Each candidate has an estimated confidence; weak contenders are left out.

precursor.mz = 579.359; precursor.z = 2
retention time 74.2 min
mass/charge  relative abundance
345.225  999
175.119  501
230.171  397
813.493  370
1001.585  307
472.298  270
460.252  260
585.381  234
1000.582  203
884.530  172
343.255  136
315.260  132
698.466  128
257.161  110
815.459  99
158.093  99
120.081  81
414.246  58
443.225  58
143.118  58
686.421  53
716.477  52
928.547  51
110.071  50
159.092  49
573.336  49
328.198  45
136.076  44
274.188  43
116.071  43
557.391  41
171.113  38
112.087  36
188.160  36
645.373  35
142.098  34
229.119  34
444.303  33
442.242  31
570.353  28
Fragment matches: 112.087 -> immonium R-NH3, 143.118 -> int(AV-CO), 158.093 -> y1-NH3, 171.113 -> int(AV), 175.119 -> y1, 229.119 -> int(LN[Deamidated]), 230.171 -> tag ion, 257.161 -> y2-NH3, 274.188 -> y2, 315.260 -> a1, 328.198 -> y3-NH3, 343.255 -> b1, 345.225 -> y3, 442.242 -> y4-H2O, 443.225 -> y4-NH3, 444.303 -> a2, 460.252 -> y4, 472.298 -> b2, 557.391 -> a3, 570.353 -> precursor-H2O 2+, 573.336 -> y5, 585.381 -> b3, 686.421 -> y6, 698.466 -> b4, 813.493 -> b5, 815.459 -> y7, 884.530 -> b6
Leading candidate: [TMT6plex]-IEILN[Deamidated]AVR
How sure: confident, 99%
Chemical formula: C49[13C]4H93N12[15N]O15; Share of listed intensity explained: 81%; Backbone bonds with an ion: 7 of 7; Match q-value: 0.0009

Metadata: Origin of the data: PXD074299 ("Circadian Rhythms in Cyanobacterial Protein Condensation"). Source species: Synechococcus elongatus PCC 7942 = FACHB-805. Sample conditions: strain: PCC 7942; time: dawn; extract: soluble supernatant fraction. The protease here was trypsin. Instrument = Orbitrap Fusion Lumos; fragmentation = HCD.